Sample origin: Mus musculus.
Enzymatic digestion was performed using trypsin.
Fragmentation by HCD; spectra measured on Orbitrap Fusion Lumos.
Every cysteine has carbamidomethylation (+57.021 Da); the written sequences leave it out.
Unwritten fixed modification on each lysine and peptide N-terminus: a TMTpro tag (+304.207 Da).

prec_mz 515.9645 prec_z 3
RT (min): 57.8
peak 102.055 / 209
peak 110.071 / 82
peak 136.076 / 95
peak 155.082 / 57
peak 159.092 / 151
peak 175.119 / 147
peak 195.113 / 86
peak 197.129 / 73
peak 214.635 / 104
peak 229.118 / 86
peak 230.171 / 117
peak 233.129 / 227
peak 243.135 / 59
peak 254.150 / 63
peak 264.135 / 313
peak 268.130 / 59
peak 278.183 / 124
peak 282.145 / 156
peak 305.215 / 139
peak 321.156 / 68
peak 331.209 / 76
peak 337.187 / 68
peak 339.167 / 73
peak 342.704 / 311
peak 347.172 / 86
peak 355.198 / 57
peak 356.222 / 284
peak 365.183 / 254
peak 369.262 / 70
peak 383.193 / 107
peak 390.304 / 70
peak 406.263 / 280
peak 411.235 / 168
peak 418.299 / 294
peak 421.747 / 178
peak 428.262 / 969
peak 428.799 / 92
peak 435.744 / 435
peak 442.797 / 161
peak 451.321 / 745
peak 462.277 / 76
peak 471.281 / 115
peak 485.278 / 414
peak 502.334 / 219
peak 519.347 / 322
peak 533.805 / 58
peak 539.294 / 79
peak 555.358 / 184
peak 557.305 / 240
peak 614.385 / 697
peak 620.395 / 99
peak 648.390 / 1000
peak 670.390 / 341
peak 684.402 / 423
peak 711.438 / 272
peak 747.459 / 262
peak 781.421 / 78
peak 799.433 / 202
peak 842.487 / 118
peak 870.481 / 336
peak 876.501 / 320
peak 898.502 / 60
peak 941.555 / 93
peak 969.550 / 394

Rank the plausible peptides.
TLEVEIEPGVR
Estimated confidence: very high, 99%

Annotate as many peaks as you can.
102.055 imm. E, 175.119 y1, 214.635 y4^2+, 254.150 internal PGV, 305.215 tag ion, 331.209 y3, 383.193 internal EPGV, 406.263 b1, 411.235 y4-NH3, 428.262 y4, 519.347 b2, 539.294 y5-H2O, 557.305 y5, 620.395 a3, 648.390 b3, 670.390 y6, 747.459 b4, 781.421 y7-H2O, 799.433 y7, 876.501 b5, 898.502 y8
Likely co-fragmented peptide: IHEWVPPSTPYK [z=4] - 451.321 y1, 555.358 b2, 614.385 y2, 684.402 b3, 711.438 y3, 870.481 b4, 969.550 b5